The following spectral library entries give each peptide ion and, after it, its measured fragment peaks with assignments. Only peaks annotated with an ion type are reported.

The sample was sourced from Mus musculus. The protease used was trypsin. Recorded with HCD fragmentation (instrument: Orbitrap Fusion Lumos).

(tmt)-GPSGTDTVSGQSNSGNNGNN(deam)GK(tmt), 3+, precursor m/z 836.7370
186.087 56 int. GQ
202.082 81 int. SN
230.170 201 tag ion
273.119 60 int. SGQ
376.276 217 y1
433.297 999 y2
471.276 57 b3
528.296 58 b4
530.315 53 y3-H2O
548.324 465 y3
629.345 85 b5
662.367 253 y4
702.363 53 y5-NH3
719.388 322 y5
744.373 650 b6
816.406 83 y6-NH3
817.423 79 a7
827.407 260 b7-H2O
833.432 167 y6
845.420 622 b7
916.494 262 a8
926.480 95 b8-H2O
944.489 655 b8
947.472 106 y7
987.466 50 y8-NH3
1003.526 70 a9
1004.497 132 y8
1013.506 135 b9-H2O
1031.520 282 b9
1070.531 77 b10-H2O
1074.501 101 y9-NH3
1088.542 196 b10
1091.528 121 y9
1188.609 107 a11
1205.572 87 y10
1216.602 298 b11
1292.602 61 y11
1303.630 79 b12
Confidence in the match: near certain

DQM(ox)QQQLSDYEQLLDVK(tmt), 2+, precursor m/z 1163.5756
136.076 53 Y immonium
230.170 343 tag ion
244.093 329 b2
257.125 117 int. QQ
276.101 314 int. QM(ox)
373.119 86 b3-H2O
376.276 669 y1
391.128 252 b3
404.160 184 int. QM(ox)Q
475.344 999 y2
519.187 161 b4
590.372 490 y3
703.455 382 y4
816.539 216 y5
1073.638 171 y7
1236.706 194 y8
1351.734 112 y9
1352.734 133 y9 M+1
1438.760 245 y10
1439.761 326 y10 M+1
Confidence in the match: near certain

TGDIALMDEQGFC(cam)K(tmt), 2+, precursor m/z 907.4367
157.134 95 int. IA-CO
159.076 100 b2
185.128 169 int. IA
201.123 106 int. DI-CO
229.118 49 int. DI
230.170 389 tag ion
245.077 40 int. DE
247.075 35 int. MD
256.093 67 b3-H2O
274.104 966 b3
286.140 81 int. GDI
298.213 43 int. IAL
300.156 61 int. DIA
357.177 77 int. GDIA
359.193 170 a4
360.159 34 int. LMD
369.177 68 b4-H2O
376.118 32 int. MDE
376.276 376 y1
387.188 150 b4
430.230 123 a5
440.214 265 b5-H2O
458.225 301 b5
536.307 639 y2
543.314 47 a6
553.299 65 b6-H2O
571.309 74 b6
683.375 312 y3
740.397 999 y4
851.429 265 y5-NH3
868.455 403 y5
979.487 212 y6-H2O
980.474 34 y6-NH3
997.498 491 y6
1094.513 40 y7-H2O
1095.501 78 y7-NH3
1112.525 747 y7
1225.554 38 y8-H2O
1226.541 54 y8-NH3
1243.565 768 y8
1356.650 355 y9
1427.687 209 y10
Confidence in the match: near certain

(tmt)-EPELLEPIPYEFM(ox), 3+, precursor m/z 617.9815
120.081 76 F immonium
136.076 43 Y immonium
166.053 316 y1
183.149 145 int. PI-CO
199.107 13 int. PE-CO
211.144 55 int. PI
215.139 14 int. EL-CO
227.103 35 int. PE
227.175 13 int. LL
230.170 63 tag ion
233.128 328 int. PY-CO
243.134 33 int. EL
249.123 93 y2-CH4SO
261.123 254 int. PY
293.113 57 int. YE
313.122 198 y2
331.218 66 a1
340.187 45 int. PEL
359.213 269 b1
378.166 20 y3-CH4SO
390.166 368 int. PYE
424.153 49 y3-H2O
440.182 26 int. YEF
456.266 41 b2
503.250 13 int. IPYE
537.234 106 int. PYEF
541.229 17 y4-CH4SO
557.313 106 a3
582.316 13 int. PELLE
585.308 759 b3
600.302 14 int. PIPYE
605.226 26 y4
638.282 86 y5-CH4SO
670.397 206 a4
680.381 24 b4-H2O
684.270 38 y5-H2O
698.392 999 b4
702.280 183 y5
783.481 76 a5
793.466 14 b5-H2O
811.476 360 b5
912.523 67 a6
922.507 24 b6-H2O
940.518 388 b6
1037.569 44 b7
1122.655 21 a8
1150.653 45 b8
Confidence in the match: near certain